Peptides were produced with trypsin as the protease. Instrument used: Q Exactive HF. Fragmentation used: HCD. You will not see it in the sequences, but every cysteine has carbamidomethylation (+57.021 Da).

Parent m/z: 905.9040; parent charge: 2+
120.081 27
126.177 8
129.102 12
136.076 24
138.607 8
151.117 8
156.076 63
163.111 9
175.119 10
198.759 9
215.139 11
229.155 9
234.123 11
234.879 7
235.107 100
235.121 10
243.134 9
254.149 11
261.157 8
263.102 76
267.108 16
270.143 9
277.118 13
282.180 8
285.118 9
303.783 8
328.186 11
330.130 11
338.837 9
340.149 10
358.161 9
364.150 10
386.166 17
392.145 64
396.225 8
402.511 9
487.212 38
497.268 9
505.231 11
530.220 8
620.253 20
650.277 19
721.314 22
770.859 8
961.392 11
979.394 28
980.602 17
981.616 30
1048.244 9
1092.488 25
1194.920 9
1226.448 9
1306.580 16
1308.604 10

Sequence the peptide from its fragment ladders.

For the precursor at m/z 905.9040 in charge state 2+, the neutral mass is 1809.793 Da.

The y series is read from the C-terminus and starts from water plus a proton (19.018):
y1 156.076: +137.058 = H
y2 285.118: +129.042 = E
y3 386.166: +101.048 = T
y4 487.212: +101.046 = T
y5 650.277: +163.065 = Y
y6 721.314: +71.037 = A
y8 979.394: +258.080 = tentatively E + E
y9 1092.488: +113.094 = L/I
y11 1306.580: +214.092 = a mass that would fit D + V
What is left from the last y ion to MH+: 504.22 = an unassigned stretch

b ions: N-terminus first, starting mass one proton (1.007):
b2 263.102: +262.095 = a mass that would fit D + F, or M + M
b3 392.145: +129.043 = E
b4 505.231: +113.086 = L/I
b5 620.253: +115.022 = D

Across the two ladders, b 620.253 to the complement of y 1092.488: 99.07 = V

Result: [gap 262.095]ELDVL[gap 258.080]AYTTEH, incomplete where a mass is shown. Each L may be isoleucine.

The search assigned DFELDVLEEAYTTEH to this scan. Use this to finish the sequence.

262.095 = DF (calculated 262.095)
258.080 = EE (calculated 258.085)
Its calculated mass is 1809.794 Da, and the precursor gives 1809.793.

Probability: 99%
Matched peaks: 120.08 (Imm-F) | 136.08 (Imm-Y) | 156.08 (y1) | 215.14 (EL-CO internal) | 235.11 (a2) | 243.13 (EL internal) | 263.10 (b2) | 267.11 (y2-H2O) | 277.12 (FE internal) | 285.12 (y2) | 328.19 (LDV internal) | 330.13 (EEA internal) | 340.15 (ELD-H2O internal) | 358.16 (ELD internal) | 364.15 (a3) | 386.17 (y3) | 392.15 (b3) | 487.21 (y4) | 505.23 (b4) | 620.25 (b5) | 650.28 (y5) | 721.31 (y6) | 961.39 (y8-H2O) | 979.39 (y8) | 1092.49 (y9) | 1306.58 (y11)